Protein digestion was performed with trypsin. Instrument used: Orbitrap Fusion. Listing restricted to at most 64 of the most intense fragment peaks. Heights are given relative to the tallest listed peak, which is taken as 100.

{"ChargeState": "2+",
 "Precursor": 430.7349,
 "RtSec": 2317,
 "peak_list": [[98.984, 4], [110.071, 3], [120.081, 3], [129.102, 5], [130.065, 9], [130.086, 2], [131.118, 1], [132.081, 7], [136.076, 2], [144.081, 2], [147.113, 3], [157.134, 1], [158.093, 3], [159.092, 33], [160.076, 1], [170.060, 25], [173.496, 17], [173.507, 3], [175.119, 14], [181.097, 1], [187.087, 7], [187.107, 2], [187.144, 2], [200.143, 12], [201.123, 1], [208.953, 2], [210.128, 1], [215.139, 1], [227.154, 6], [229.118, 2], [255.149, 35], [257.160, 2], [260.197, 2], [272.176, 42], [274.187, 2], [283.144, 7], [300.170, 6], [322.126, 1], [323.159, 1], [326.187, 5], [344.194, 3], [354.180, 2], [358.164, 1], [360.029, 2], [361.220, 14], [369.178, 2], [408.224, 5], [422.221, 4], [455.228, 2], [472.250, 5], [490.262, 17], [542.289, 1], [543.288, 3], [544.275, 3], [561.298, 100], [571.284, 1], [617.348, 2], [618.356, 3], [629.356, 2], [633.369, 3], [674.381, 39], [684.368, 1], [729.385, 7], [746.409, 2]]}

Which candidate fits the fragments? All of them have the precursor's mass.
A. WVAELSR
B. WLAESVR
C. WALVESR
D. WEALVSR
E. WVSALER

Best fit: B
Tally of matched b and y ions: 2 for A, 7 for B, 3 for C, 3 for D and 2 for E.

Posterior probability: 99%
Peak annotations: y1-NH3 = 158.093, imm W = 159.092, y1 = 175.119, SV internal = 187.107, y2-NH3 = 257.160, a2 = 272.176, y2 = 274.187, b2 = 300.170, y3-NH3 = 344.194, y3 = 361.220, prec-NH3(2+) = 422.221, y4-H2O = 472.250, y4 = 490.262, y5-H2O = 543.288, y5-NH3 = 544.275, y5 = 561.298, y6 = 674.381